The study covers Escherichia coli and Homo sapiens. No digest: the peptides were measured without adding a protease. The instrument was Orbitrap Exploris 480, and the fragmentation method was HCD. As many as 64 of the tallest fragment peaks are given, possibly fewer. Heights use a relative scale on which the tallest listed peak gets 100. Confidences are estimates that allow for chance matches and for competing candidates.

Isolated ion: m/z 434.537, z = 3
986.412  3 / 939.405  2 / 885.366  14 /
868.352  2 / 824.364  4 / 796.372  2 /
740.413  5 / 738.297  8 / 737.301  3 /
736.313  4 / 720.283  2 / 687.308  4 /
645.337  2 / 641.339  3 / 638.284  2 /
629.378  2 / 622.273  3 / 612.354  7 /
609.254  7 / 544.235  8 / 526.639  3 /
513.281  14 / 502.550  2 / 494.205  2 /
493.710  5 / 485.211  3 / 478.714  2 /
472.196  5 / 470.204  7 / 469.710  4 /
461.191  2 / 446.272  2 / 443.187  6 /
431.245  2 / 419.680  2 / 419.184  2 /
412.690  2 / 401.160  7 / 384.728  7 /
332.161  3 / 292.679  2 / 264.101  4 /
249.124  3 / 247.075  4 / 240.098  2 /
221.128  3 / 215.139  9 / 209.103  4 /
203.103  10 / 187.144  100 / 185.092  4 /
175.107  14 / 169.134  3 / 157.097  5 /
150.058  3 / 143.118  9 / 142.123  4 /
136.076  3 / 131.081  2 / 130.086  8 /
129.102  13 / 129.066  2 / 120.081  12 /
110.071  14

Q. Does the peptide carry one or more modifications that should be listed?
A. No, none.

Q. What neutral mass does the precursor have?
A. 1300.589 Da, where the mass equals 3 times (m/z − 1.00728).

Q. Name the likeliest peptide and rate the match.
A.
#1 TITTFEHAHNM (near certain)

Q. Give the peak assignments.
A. y1 at 150.058 | y2 at 264.101 | y3 at 401.160 | y4 at 472.196 | y5 at 609.254 | y6 at 738.297 | y7 at 885.366 | y7²⁺ at 443.187 | y8 at 986.412 | y8²⁺ at 493.710 | y9²⁺ at 544.235 | b2 at 215.139 | y2-NH3 at 247.075 | y6-H2O at 720.283 | a2 at 187.144 | int. TT-CO at 175.107 | int. TT-H2O at 185.092 | int. TT at 203.103 | int. HA at 209.103 | int. TF-CO at 221.128 | int. TF at 249.124 | int. FEHA at 485.211 | Imm-H at 110.071 | Imm-F at 120.081

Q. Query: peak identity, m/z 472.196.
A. The signal at m/z 472.196 corresponds to y4, namely the last 4 residues (AHNM), charge 1+.